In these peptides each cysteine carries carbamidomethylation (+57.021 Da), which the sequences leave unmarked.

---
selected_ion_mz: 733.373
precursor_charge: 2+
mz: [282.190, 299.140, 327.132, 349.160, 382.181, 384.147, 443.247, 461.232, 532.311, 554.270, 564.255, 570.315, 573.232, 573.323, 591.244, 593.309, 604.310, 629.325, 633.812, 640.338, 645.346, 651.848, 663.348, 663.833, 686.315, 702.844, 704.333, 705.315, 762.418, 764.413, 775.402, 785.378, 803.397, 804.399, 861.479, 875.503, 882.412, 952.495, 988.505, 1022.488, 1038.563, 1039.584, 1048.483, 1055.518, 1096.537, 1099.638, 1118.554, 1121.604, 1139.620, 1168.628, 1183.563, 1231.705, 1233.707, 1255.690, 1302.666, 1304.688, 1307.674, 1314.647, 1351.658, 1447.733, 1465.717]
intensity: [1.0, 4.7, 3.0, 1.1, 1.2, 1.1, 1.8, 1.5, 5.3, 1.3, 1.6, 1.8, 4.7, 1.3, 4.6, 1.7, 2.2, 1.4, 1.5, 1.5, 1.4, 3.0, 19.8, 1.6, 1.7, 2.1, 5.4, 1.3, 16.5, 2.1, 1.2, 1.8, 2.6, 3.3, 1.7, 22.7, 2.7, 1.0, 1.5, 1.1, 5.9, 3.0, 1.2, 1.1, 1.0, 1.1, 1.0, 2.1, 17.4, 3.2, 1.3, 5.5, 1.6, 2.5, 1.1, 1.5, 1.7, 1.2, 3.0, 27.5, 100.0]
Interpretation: YYTYLVMNK(+86.04)GK
Est. probability: 85%
Lower-ranked matches: other - 15%
Modifications: hydroxyisobutyrylation on K9
Chemical formula: C69H104N14O19S
Monoisotopic mass: 1464.7323 Da
Explained intensity: 39%
Bonds covered: 8 of 10
Protein: Complement C3 (C3, P01027)
Observed mass: 1464.731 Da
Peak assignments: a2 299.140, b2 327.132, y4 532.311, y9++ 570.315, b4-H2O 573.232, b4 591.244, y10++ 651.848, y5 663.348, b5-H2O 686.315, b5 704.333, y6 762.418, a6 775.402, b6-H2O 785.378, b6 803.397, y7 875.503, y8 1038.563, b8 1048.483, y9-H2O 1121.604, y9 1139.620, y10 1302.666

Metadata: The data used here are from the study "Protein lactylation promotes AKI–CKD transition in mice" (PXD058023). The sample material stems from Mus musculus. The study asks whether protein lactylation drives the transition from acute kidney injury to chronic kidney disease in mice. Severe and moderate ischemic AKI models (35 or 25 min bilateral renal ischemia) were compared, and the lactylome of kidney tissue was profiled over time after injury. Sample details: material: kidney. Digestion enzyme: trypsin. Instrument used: timsTOF Pro. The software merged each recognised isotope cluster into one peak at charge 1.